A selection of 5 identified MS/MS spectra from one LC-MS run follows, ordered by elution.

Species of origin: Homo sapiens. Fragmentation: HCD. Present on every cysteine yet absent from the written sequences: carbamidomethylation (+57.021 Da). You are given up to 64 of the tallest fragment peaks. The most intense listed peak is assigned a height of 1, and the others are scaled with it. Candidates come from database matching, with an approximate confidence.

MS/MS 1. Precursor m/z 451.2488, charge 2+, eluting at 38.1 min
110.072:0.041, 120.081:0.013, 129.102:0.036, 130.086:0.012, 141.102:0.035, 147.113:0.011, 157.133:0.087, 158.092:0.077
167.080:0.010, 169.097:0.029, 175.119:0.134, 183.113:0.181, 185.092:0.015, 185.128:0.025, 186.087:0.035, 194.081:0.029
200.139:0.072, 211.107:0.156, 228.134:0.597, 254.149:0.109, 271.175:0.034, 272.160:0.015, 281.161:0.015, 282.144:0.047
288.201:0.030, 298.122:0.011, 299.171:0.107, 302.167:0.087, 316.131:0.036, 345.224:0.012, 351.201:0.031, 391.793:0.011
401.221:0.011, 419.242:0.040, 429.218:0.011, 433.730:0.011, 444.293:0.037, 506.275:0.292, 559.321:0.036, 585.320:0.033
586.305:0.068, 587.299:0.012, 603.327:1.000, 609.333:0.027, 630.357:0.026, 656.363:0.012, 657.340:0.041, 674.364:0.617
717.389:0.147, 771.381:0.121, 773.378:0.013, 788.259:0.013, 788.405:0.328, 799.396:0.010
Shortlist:
1. LNAPSMLR (0.99)
Calculated monoisotopic mass: 900.4851 Da
Peak assignments:
| m/z | ion |
|---|---|
| 175.119 | y(1) |
| 288.201 | y(2) |
| 419.242 | y(3) |
| 506.275 | y(4) |
| 603.327 | y(5) |
| 302.167 | y(5) 2+ |
| 674.364 | y(6) |
| 788.405 | y(7) |
| 228.134 | b(2) |
| 299.171 | b(3) |
| 158.092 | y(1)-NH3 |
| 585.320 | y(5)-H2O |
| 586.305 | y(5)-NH3 |
| 657.340 | y(6)-NH3 |
| 771.381 | y(7)-NH3 |
| 211.107 | b(2)-NH3 |
| 281.161 | b(3)-H2O |
| 282.144 | b(3)-NH3 |
| 200.139 | a(2) |
| 271.175 | a(3) |
| 141.102 | int AP-CO |
| 167.080 | int PS-H2O |
| 169.097 | int AP |
| 185.092 | int PS |
| 186.087 | int NA |
| 298.122 | int PSM-H2O |
| 316.131 | int PSM |
| 429.218 | int PSML |

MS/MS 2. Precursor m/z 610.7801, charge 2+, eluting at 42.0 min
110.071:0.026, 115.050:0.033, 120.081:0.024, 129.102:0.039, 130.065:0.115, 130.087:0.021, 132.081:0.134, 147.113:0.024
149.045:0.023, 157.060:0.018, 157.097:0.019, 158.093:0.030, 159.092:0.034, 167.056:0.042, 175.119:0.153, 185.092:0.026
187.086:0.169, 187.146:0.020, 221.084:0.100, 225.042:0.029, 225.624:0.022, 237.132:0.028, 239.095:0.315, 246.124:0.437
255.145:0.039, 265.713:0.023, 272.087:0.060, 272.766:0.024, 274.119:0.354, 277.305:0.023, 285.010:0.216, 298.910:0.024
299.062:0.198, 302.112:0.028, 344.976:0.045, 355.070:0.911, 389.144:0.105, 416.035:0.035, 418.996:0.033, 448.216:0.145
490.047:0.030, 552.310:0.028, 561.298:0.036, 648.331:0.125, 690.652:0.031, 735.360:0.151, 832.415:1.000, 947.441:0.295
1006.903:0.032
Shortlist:
1. SWDPSSLASDR (0.99)
Calculated monoisotopic mass: 1219.5469 Da
Peak assignments:
| m/z | ion |
|---|---|
| 175.119 | y(1) |
| 448.216 | y(4) |
| 561.298 | y(5) |
| 648.331 | y(6) |
| 735.360 | y(7) |
| 832.415 | y(8) |
| 947.441 | y(9) |
| 274.119 | b(2) |
| 389.144 | b(3) |
| 158.093 | y(1)-NH3 |
| 246.124 | a(2) |
| 157.097 | int PS-CO |
| 185.092 | int PS |
| 302.112 | int WD |
| 159.092 | immonium W |

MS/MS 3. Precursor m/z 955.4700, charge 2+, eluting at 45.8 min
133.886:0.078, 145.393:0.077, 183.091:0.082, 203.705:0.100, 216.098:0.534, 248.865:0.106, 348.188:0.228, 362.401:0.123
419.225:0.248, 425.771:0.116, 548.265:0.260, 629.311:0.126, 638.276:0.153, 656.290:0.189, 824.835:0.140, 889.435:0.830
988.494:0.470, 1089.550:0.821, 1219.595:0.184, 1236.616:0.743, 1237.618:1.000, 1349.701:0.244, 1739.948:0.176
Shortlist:
1. TNTDQLFTVNQVEAGGSK isolated at M+1 (0.90)
Calculated monoisotopic mass: 1907.9225 Da
Peak assignments:
| m/z | ion |
|---|---|
| 348.188 | y(4) |
| 419.225 | y(5) |
| 548.265 | y(6) |
| 889.435 | y(9) |
| 988.494 | y(10) |
| 1089.550 | y(11) |
| 1236.616 | y(12) |
| 1349.701 | y(13) |
| 216.098 | b(2) |
| 1219.595 | y(12)-NH3 |
| 656.290 | b(6)-NH3 |
| 1237.618 | y(12) isotope |

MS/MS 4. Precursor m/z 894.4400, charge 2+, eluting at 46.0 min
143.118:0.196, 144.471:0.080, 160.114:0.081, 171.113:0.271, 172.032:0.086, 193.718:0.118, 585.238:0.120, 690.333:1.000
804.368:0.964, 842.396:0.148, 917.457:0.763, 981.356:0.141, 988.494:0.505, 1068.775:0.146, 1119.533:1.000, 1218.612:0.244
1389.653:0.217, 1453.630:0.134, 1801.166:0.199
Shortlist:
1. AVIDGNVMAINPSEETK (0.90)
Calculated monoisotopic mass: 1786.8771 Da
Peak assignments:
| m/z | ion |
|---|---|
| 690.333 | y(6) |
| 804.368 | y(7) |
| 917.457 | y(8) |
| 988.494 | y(9) |
| 1119.533 | y(10) |
| 1218.612 | y(11) |
| 1389.653 | y(13) |
| 171.113 | b(2) |
| 143.118 | a(2) |

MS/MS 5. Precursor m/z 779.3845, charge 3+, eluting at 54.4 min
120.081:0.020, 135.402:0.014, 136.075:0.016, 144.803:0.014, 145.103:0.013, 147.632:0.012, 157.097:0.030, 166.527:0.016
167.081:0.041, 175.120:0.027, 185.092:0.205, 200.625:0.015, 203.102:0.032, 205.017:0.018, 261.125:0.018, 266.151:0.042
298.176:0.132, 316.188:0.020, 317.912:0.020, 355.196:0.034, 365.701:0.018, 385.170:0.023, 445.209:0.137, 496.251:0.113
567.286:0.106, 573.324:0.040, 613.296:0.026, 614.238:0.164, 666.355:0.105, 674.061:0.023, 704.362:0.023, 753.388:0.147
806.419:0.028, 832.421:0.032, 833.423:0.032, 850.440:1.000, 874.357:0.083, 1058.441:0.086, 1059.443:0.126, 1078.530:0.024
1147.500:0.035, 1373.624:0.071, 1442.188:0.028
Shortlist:
1. TTIPSPYPASENDIPSVAFSSR (0.90)
Calculated monoisotopic mass: 2335.1332 Da
Peak assignments:
| m/z | ion |
|---|---|
| 175.120 | y(1) |
| 496.251 | y(4) |
| 567.286 | y(5) |
| 666.355 | y(6) |
| 753.388 | y(7) |
| 850.440 | y(8) |
| 203.102 | b(2) |
| 316.188 | b(3) |
| 1373.624 | b(13) |
| 832.421 | y(8)-H2O |
| 833.423 | y(8)-NH3 |
| 185.092 | b(2)-H2O |
| 298.176 | b(3)-H2O |
| 261.125 | int PY |
| 355.196 | int PSVA |
| 385.170 | int PASE |
| 445.209 | int PSPY |
| 613.296 | int PSPYPA |
| 614.238 | int PASEND |
| 120.081 | immonium F |
| 136.075 | immonium Y |